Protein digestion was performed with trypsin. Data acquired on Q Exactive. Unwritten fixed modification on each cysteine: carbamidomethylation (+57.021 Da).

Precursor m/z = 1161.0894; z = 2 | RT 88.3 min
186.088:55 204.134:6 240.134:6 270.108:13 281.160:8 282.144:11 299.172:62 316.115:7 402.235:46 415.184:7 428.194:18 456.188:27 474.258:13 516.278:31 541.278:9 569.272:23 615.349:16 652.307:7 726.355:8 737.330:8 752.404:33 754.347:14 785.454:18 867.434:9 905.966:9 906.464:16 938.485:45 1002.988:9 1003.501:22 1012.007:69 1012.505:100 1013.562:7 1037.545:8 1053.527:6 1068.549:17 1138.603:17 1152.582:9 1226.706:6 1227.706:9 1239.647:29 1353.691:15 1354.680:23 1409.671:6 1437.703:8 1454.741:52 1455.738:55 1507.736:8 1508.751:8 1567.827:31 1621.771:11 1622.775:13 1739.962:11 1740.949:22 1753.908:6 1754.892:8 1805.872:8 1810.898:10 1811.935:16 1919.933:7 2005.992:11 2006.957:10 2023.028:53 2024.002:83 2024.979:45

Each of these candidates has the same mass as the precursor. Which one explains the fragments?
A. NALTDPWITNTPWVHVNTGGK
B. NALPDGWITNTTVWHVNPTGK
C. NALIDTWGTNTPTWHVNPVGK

The answer is NALPDGWITNTTVWHVNPTGK, option B.

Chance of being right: 0.99
Peak annotations: 1012.505 (y18++ isotope), 1012.007 (y18++), 299.172 (b3), 1455.738 (y13 isotope), 186.088 (b2), 1454.741 (y13), 402.235 (y4), 938.485 (y8), 752.404 (y7), 516.278 (y5), 1567.827 (y14), 1239.647 (y11), 456.188 (internal PDGW), 569.272 (internal PDGWI), 1003.501 (y18-NH3++), 1068.549 (y19++), 1138.603 (y10), 906.464 (y16++ isotope), 615.349 (y6), 1353.691 (y12), 754.347 (b7), 270.108 (internal PDG), 282.144 (b3-NH3), 2005.992 (y18-NH3), 867.434 (b8), 1152.582 (p-NH3++), 905.966 (y16++), 281.160 (b3-H2O), 1037.545 (y9), 1437.703 (y13-NH3), 726.355 (a7), 737.330 (b7-NH3), 1919.933 (b17), 204.134 (y2), 1753.908 (y15)